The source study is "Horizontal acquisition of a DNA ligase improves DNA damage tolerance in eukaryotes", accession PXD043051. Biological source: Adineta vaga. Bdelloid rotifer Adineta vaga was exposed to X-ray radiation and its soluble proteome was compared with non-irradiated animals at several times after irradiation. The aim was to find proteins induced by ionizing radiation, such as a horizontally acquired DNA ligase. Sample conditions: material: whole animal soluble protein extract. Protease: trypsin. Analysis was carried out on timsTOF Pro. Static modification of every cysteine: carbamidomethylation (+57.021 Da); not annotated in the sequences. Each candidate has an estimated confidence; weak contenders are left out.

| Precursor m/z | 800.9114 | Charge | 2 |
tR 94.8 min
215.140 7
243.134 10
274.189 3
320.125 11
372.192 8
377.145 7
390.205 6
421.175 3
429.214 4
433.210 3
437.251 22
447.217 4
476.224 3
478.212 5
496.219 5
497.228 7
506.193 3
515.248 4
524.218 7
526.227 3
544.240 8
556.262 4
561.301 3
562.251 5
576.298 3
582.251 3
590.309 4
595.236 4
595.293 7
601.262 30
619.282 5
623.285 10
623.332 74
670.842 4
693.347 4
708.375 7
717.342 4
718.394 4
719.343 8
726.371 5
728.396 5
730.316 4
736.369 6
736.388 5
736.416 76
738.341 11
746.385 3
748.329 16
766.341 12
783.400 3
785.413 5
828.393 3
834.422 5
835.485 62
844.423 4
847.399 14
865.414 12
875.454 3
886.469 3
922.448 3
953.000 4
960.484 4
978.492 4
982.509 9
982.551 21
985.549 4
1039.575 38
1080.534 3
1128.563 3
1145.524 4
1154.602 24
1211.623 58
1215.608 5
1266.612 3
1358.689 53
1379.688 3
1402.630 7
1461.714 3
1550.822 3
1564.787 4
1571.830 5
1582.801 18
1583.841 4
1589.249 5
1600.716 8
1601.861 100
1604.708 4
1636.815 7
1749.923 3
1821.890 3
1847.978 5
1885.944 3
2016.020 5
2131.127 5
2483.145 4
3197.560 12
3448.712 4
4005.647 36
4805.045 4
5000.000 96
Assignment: ELFGDGFVIWYVR - 0.99
Mods: none | Chemical formula: C79H109N17O19 | Monoisotopic mass: 1599.8086 Da | Explained intensity: 52% | Cleavages seen: 11 of 12 | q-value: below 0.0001
Assignments:
* 215.140 = a2
* 243.134 = b2
* 274.189 = y2
* 320.125 = int FGD
* 372.192 = b3-H2O
* 377.145 = int FGDG
* 390.205 = b3
* 429.214 = b4-H2O
* 433.210 = int LFGD
* 437.251 = y3
* 544.240 = b5-H2O
* 562.251 = b5
* 601.262 = b6-H2O
* 623.332 = y4
* 670.842 = y11-H2O^2
* 736.388 = y12^2
* 736.416 = y5
* 748.329 = b7-H2O
* 766.341 = b7
* 835.485 = y6
* 847.399 = b8-H2O
* 865.414 = b8
* 960.484 = b9-H2O
* 978.492 = b9
* 982.551 = y7
* 1039.575 = y8
* 1154.602 = y9
* 1211.623 = y10
* 1358.689 = y11